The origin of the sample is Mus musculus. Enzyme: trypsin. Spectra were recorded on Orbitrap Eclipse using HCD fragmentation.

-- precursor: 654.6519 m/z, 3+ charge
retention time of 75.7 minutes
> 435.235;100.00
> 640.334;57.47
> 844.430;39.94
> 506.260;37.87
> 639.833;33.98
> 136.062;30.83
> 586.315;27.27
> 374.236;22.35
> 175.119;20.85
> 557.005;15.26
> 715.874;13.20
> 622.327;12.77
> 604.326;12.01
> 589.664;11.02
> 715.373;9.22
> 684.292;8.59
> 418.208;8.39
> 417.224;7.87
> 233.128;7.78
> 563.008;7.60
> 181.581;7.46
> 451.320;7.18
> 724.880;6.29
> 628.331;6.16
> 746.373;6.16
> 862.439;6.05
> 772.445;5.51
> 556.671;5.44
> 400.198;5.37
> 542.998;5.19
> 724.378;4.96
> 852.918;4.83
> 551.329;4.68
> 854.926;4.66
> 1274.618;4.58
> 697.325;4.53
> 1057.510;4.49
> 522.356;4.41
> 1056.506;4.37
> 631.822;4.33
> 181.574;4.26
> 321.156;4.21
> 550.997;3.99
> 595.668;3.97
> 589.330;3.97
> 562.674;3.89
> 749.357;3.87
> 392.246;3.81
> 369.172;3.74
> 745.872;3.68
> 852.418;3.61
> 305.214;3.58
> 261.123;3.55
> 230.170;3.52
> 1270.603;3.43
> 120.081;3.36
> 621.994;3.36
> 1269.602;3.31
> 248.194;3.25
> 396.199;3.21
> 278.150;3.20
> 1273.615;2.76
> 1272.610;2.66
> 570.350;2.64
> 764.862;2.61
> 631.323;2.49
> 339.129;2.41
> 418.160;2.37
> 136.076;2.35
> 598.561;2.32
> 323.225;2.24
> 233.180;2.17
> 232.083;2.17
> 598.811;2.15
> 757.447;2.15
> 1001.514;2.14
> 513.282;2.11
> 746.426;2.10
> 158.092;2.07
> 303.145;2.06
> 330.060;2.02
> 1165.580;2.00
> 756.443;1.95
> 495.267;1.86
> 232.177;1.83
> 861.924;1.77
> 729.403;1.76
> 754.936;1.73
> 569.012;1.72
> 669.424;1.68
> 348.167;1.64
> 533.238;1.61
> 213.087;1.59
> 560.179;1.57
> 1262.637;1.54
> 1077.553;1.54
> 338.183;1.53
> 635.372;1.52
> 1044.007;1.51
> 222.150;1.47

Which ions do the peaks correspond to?
- 175.119: y1 +R
- 338.183: y2 +Y
- 435.235: y3 +P
- 749.357: y6 +AQD
- 862.439: y7 +L
- 639.833: y10++ +PYR
- 745.872: y12++ +PD
- 684.292: b3 +(tmtpro)-S(ph)PD
- 158.092: y1-NH3
- 321.156: y2-NH3
- 417.224: y3-H2O
- 418.208: y3-NH3
- 533.238: y4-NH3
- 844.430: y7-H2O
- 1001.514: y8-NH3
- 631.323: y10-NH3++
- 586.315: b3-H3PO4
- 715.373: b10-H3PO4++
- 621.994: p-H3PO4+++
- 729.403: int. PYRLAQ
- 136.076: immonium Y
- 305.214: intact tag
- 715.874: b10-H3PO4++ isotope
- 746.373: y12++ isotope

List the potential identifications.
(tmtpro)-S(ph)PDPYRLAQDPYR, almost certain

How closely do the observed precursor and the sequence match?
A theoretical m/z of 654.6529 puts the error at -1.5 ppm.

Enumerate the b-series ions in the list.
b3.

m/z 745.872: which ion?
m/z 745.872: y12++, the last 12 residues (PDPYRLAQDPYR), charge 2+.

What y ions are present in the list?
y1, y2, y3, y6, y7, y10 and y12.